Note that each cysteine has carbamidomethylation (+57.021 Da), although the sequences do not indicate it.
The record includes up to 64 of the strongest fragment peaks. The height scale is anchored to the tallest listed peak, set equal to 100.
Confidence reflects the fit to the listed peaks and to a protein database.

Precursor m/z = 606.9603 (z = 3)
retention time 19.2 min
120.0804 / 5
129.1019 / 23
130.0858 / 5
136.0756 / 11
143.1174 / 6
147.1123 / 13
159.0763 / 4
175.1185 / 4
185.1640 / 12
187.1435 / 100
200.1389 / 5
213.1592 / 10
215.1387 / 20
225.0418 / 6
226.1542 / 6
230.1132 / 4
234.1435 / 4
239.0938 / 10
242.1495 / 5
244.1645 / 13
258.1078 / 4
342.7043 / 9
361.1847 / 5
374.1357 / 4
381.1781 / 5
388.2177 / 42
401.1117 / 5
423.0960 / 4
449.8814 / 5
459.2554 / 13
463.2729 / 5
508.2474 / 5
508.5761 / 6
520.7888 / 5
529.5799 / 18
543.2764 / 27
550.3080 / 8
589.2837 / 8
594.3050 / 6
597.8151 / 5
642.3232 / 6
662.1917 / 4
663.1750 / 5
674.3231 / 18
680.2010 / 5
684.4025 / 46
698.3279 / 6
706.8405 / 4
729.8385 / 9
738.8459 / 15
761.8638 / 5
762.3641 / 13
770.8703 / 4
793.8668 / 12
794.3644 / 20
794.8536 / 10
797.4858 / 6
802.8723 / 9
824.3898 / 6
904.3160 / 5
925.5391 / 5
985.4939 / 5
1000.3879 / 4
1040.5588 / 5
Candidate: TLQECM[Oxidation]DQLPKAPGSK, probability 99%
Elemental formula: C75H127N21O27S2
Theoretical neutral mass: 1817.8652 Da
Precursor error: -3.4 ppm
Matched intensity: 63%
Peak identities:
120.0804 / 5 (?)
129.1019 / 23 (y1-H2O)
130.0858 / 5 (y1-NH3)
136.0756 / 11 (?)
143.1174 / 6 (?)
147.1123 / 13 (y1)
159.0763 / 4 (?)
175.1185 / 4 (?)
185.1640 / 12 (?)
187.1435 / 100 (a2)
200.1389 / 5 (int(KA))
213.1592 / 10 (?)
215.1387 / 20 (b2)
225.0418 / 6 (?)
226.1542 / 6 (int(PK))
230.1132 / 4 (int(QE-CO))
234.1435 / 4 (y2)
239.0938 / 10 (?)
242.1495 / 5 (int(LQ))
244.1645 / 13 (?)
258.1078 / 4 (int(QE))
342.7043 / 9 (y7 2+)
361.1847 / 5 (?)
374.1357 / 4 (?)
381.1781 / 5 (?)
388.2177 / 42 (y4)
401.1117 / 5 (?)
423.0960 / 4 (int(CM[Oxidation]D))
449.8814 / 5 (?)
459.2554 / 13 (y5)
463.2729 / 5 (y9 2+)
508.2474 / 5 (?)
508.5761 / 6 (?)
520.7888 / 5 (y10 2+)
529.5799 / 18 (?)
543.2764 / 27 (?)
550.3080 / 8 (?)
589.2837 / 8 (?)
594.3050 / 6 (y11 2+)
597.8151 / 5 (?)
642.3232 / 6 (y12-CH4SO 2+)
662.1917 / 4 (?)
663.1750 / 5 (?)
674.3231 / 18 (y12 2+)
680.2010 / 5 (?)
684.4025 / 46 (y7)
698.3279 / 6 (?)
706.8405 / 4 (y13-CH4SO 2+)
729.8385 / 9 (y13-H2O 2+)
738.8459 / 15 (y13 2+)
761.8638 / 5 (?)
762.3641 / 13 (?)
770.8703 / 4 (y14-CH4SO 2+)
793.8668 / 12 (y14-H2O 2+)
794.3644 / 20 (y14-NH3 2+)
794.8536 / 10 (?)
797.4858 / 6 (y8)
802.8723 / 9 (y14 2+)
824.3898 / 6 (?)
904.3160 / 5 (?)
925.5391 / 5 (y9)
985.4939 / 5 (?)
1000.3879 / 4 (?)
1040.5588 / 5 (y10)

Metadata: Protein cleavage by trypsin. Tandem mass spectra were obtained by HCD.